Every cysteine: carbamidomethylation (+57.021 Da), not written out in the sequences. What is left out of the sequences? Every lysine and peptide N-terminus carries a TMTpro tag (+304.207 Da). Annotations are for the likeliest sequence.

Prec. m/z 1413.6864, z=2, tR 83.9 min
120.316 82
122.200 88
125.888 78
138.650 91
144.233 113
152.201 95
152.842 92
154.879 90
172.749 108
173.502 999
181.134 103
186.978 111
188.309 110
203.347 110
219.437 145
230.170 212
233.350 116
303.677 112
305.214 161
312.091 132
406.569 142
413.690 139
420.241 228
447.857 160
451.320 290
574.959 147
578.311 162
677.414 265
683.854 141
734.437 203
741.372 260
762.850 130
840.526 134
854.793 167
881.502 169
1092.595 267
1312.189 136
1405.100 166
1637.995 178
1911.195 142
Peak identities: 451.320 = y1, 1092.595 = y7, 677.414 = y3, 741.372 = b4, 420.241 = b1, 734.437 = y4, 881.502 = y5, 578.311 = b3, 305.214 = tag ion
Potential peptides:
#1 DSAYFSDLDAESEPNFGPEK: 90%
Modifications: only the fixed ones | Formula: C113[13C]14H186N24[15N]4O44 | Calculated mass: 2825.3529 Da | Error: +1.9 ppm | Intensity explained: 30% | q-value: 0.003 | Precursor neutral mass: 2825.358 Da

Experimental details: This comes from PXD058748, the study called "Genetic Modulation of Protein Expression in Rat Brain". The sample was sourced from Rattus norvegicus. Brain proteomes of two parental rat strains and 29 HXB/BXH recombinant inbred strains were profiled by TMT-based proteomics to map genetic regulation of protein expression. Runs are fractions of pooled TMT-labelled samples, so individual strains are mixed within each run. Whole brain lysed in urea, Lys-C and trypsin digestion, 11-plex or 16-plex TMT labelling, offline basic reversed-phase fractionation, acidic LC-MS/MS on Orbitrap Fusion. Sample details: material: whole brain. Digestion: trypsin. For these measurements the instrument was Orbitrap Fusion and fragmentation was done by HCD.